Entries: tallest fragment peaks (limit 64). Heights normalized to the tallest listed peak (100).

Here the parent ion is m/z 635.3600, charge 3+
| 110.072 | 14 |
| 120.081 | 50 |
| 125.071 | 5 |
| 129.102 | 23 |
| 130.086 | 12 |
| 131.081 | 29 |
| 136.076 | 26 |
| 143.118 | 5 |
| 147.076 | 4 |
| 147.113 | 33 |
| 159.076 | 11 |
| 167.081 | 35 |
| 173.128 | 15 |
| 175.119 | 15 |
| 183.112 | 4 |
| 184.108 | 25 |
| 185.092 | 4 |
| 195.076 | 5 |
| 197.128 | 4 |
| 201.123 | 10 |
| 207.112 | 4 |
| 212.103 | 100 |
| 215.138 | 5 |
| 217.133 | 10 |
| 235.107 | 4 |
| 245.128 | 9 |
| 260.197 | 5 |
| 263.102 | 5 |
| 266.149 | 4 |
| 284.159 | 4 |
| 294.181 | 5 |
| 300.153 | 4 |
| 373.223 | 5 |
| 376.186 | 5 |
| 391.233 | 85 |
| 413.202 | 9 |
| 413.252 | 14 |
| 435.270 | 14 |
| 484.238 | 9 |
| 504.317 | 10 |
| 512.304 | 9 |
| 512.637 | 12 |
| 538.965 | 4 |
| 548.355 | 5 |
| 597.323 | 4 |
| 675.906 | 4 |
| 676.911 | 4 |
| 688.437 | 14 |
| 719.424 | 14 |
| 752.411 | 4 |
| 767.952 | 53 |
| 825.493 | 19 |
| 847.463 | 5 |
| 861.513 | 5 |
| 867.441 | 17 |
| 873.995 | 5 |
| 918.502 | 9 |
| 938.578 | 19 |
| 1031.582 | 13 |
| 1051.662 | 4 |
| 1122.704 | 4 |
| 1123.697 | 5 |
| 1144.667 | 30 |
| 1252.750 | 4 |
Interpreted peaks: y1 +K (147.11) | y2 +F (294.18) | y3 +P (391.23) | y4 +I (504.32) | y6 +AL (688.44) | y7 +H (825.49) | y7 2+ (413.25) | y8 +L (938.58) | y9 +I (1051.66) | y10 +A (1122.70) | y12 2+ +VE (675.91) | y13 2+ +S (719.42) | y14 2+ +P (767.95) | b2 +SA (159.08) | y1-H2O (129.10) | y1-NH3 (130.09) | y3-H2O (373.22) | a2 (131.08) | PS-H2O internal (167.08) | PN-CO internal (184.11) | PS internal (185.09) | PN internal (212.10) | PF-CO internal (217.13) | PF internal (245.13) | PSV-H2O internal (266.15) | PSV internal (284.16) | VEA internal (300.15) | PSVE internal (413.20) | AILH internal (435.27) | PSVEA internal (484.24) | PSVEAI internal (597.32) | imm H (110.07) | imm F (120.08)
Best match: SAPNPSVEAILHALIPFK
Confidence: low, 50%
Competing matches: SAPNPSVEAILHAIIPFK (low, 50%)
Mass alone cannot separate the I and L versions.
Neutral mass: 1903.058 Da

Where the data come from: Digested with trypsin.